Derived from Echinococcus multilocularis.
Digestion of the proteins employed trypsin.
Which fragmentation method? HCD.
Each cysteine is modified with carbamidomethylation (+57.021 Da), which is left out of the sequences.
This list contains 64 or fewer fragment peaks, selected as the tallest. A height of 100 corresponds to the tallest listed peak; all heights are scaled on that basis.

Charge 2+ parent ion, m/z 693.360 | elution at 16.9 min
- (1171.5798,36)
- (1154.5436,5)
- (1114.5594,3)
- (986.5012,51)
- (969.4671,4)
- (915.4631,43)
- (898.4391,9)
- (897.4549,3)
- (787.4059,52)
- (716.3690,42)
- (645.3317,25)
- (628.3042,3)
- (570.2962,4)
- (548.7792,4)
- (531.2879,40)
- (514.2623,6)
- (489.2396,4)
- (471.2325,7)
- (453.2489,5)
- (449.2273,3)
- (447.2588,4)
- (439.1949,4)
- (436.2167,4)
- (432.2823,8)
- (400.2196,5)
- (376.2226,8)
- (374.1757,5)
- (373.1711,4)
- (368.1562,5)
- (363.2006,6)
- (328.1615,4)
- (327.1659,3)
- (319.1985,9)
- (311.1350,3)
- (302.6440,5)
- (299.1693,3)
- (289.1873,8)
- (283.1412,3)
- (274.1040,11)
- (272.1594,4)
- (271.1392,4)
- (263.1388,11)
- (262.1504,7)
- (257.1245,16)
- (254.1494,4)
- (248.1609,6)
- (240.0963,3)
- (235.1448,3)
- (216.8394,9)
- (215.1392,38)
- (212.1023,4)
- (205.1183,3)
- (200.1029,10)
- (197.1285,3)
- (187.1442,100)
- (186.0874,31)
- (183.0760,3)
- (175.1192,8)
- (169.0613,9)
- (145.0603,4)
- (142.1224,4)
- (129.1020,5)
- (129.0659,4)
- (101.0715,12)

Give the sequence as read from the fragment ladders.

Since the precursor at m/z 693.360 has charge 2+, its neutral mass is 1384.705 Da.

y fragments, read from the C-terminus, starting with one water and one proton (19.018):
y1 175.1192: +156.1014 = R
y2 262.1504: +87.0312 = S
y3 363.2006: +101.0502 = T
y5 531.2879: +168.0873 = possibly A + P
y6 645.3317: +114.0438 = N
y7 716.3690: +71.0373 = A
y8 787.4059: +71.0369 = A
y9 915.4631: +128.0572 = Q
y10 986.5012: +71.0381 = A
y11 1114.5594: +128.0582 = Q
y12 1171.5798: +57.0204 = G
Difference between MH+ and the last y ion: 214.13 = possibly L/I + T

Series: b; read from: N-terminus; start: a proton (1.007):
b2 215.1392: +214.1319 = possibly L/I + T
b3 272.1594: +57.0202 = G
b4 400.2196: +128.0602 = Q

So far the sequence reads <gap 214.1319>GQAQAAN<gap 168.0873>TSR, with masses in place of the unread parts.

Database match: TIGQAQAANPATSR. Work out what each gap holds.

TI accounts for the 214.1319 gap (calc. 214.132).
PA accounts for the 168.0873 gap (calc. 168.090).
Calculated mass 1384.706 Da; observed 1384.705 Da.

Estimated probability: 99%
Annotated peaks: immonium Q = 101.0715 | y1+ = 175.1192 | GQ internal = 186.0874 | a2+ = 187.1442 | b2-H2O+ = 197.1285 | QA internal = 200.1029 | NP internal = 212.1023 | b2+ = 215.1392 | b3-H2O+ = 254.1494 | GQA internal = 257.1245 | y2+ = 262.1504 | AQA internal = 271.1392 | b3+ = 272.1594 | ANP internal = 283.1412 | IGQ internal = 299.1693 | QAQ internal = 328.1615 | y3+ = 363.2006 | b4+ = 400.2196 | y9-H2O++ = 449.2273 | b5-H2O+ = 453.2489 | y5-NH3+ = 514.2623 | y5+ = 531.2879 | y11-H2O++ = 548.7792 | y6-NH3+ = 628.3042 | y6+ = 645.3317 | y7+ = 716.3690 | y8+ = 787.4059 | y9-H2O+ = 897.4549 | y9-NH3+ = 898.4391 | y9+ = 915.4631 | y10-NH3+ = 969.4671 | y10+ = 986.5012 | y11+ = 1114.5594 | y12+ = 1171.5798